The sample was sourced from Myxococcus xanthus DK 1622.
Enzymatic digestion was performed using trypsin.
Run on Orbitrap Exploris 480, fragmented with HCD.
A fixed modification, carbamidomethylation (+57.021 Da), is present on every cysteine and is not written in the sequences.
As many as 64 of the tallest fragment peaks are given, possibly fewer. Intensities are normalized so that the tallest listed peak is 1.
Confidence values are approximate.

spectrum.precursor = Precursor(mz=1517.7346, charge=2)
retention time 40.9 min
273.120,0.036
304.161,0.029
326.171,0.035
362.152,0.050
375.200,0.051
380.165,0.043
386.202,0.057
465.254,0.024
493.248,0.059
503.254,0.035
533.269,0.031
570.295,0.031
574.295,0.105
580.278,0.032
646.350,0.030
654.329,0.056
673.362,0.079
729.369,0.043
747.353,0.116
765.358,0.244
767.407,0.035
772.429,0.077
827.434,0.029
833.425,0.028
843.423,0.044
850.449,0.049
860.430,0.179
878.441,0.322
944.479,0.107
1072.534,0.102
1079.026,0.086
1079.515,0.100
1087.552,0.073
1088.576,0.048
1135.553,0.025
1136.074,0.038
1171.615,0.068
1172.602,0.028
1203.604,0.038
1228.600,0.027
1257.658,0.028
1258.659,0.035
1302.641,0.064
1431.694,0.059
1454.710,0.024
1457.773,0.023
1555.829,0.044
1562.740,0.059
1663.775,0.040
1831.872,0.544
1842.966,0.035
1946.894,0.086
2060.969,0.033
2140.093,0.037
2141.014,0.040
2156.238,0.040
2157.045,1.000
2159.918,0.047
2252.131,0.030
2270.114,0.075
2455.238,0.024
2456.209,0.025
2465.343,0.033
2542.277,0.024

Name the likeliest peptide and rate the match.
#1 MTFLSGQIPLDPATMEMVQGDVVAQAER, very strong

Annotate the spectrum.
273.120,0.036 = SGQ internal
304.161,0.029 = y2
326.171,0.035 = PLD internal
362.152,0.050 = b3-H2O
375.200,0.051 = y3
380.165,0.043 = b3
386.202,0.057 = LSGQ internal
465.254,0.024 = a4
493.248,0.059 = b4
503.254,0.035 = y4
533.269,0.031 = ?
570.295,0.031 = ?
574.295,0.105 = y5
580.278,0.032 = b5
646.350,0.030 = ?
654.329,0.056 = ?
673.362,0.079 = y6
729.369,0.043 = ?
747.353,0.116 = b7-H2O
765.358,0.244 = b7
767.407,0.035 = ?
772.429,0.077 = y7
827.434,0.029 = ?
833.425,0.028 = ?
843.423,0.044 = ?
850.449,0.049 = a8
860.430,0.179 = b8-H2O
878.441,0.322 = b8
944.479,0.107 = y9
1072.534,0.102 = y10
1079.026,0.086 = y20^2
1079.515,0.100 = ?
1087.552,0.073 = ?
1088.576,0.048 = b10
1135.553,0.025 = y21^2
1136.074,0.038 = ?
1171.615,0.068 = y11
1172.602,0.028 = ?
1203.604,0.038 = b11
1228.600,0.027 = ?
1257.658,0.028 = ?
1258.659,0.035 = ?
1302.641,0.064 = y12
1431.694,0.059 = y13
1454.710,0.024 = b14-H2O
1457.773,0.023 = ?
1555.829,0.044 = ?
1562.740,0.059 = y14
1663.775,0.040 = y15
1831.872,0.544 = y17
1842.966,0.035 = ?
1946.894,0.086 = y18
2060.969,0.033 = ?
2140.093,0.037 = ?
2141.014,0.040 = ?
2156.238,0.040 = ?
2157.045,1.000 = y20
2159.918,0.047 = ?
2252.131,0.030 = y21-H2O
2270.114,0.075 = y21
2455.238,0.024 = y23
2456.209,0.025 = ?
2465.343,0.033 = ?
2542.277,0.024 = ?

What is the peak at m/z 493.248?
The ion b4 gives the peak at m/z 493.248; it corresponds to the first 4 residues (MTFL), charge 1+.